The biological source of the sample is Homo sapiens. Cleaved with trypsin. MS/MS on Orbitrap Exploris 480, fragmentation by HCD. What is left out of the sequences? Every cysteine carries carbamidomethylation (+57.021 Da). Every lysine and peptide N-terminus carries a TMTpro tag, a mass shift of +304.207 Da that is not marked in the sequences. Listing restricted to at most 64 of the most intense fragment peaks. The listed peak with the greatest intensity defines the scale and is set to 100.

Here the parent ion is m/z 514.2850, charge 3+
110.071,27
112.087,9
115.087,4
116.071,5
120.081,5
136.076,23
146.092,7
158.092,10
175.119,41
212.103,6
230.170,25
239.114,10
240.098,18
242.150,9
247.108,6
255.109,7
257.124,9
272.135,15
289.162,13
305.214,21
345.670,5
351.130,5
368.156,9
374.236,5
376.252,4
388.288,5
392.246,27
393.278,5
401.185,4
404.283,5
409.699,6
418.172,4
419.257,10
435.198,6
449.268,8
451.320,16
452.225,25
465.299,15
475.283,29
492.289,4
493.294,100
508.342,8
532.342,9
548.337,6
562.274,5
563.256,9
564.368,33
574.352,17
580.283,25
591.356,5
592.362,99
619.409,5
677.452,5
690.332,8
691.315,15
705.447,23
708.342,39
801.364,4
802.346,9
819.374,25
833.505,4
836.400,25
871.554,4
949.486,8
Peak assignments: immonium R-NH3 = 112.09 | immonium Y = 136.08 | y1-NH3 = 158.09 | y1 = 175.12 | int. LQ = 242.15 | int. QQ = 257.12 | y2-NH3 = 272.14 | y2 = 289.16 | cleaved tag = 305.21 | b1 = 392.25 | y3-NH3 = 435.20 | y3 = 452.23 | a2 = 465.30 | b2-H2O = 475.28 | b2 = 493.29 | y4-H2O = 562.27 | y4-NH3 = 563.26 | a3 = 564.37 | b3-H2O = 574.35 | y4 = 580.28 | b3 = 592.36 | a4 = 677.45 | y5-NH3 = 691.32 | b4 = 705.45 | y5 = 708.34 | y6-NH3 = 819.37 | b5 = 833.51 | y6 = 836.40 | y7 = 949.49
Peptide call: STVLQQQYNR [confident, 99%]
Mods: only the fixed ones
Monoisotopic mass: 1539.8330 Da
Precursor mass error: +0.1 ppm
Intensity explained: 71%
Bonds covered: 9 of 9
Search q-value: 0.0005
Species: Homo sapiens
Order not shown by the fragments: none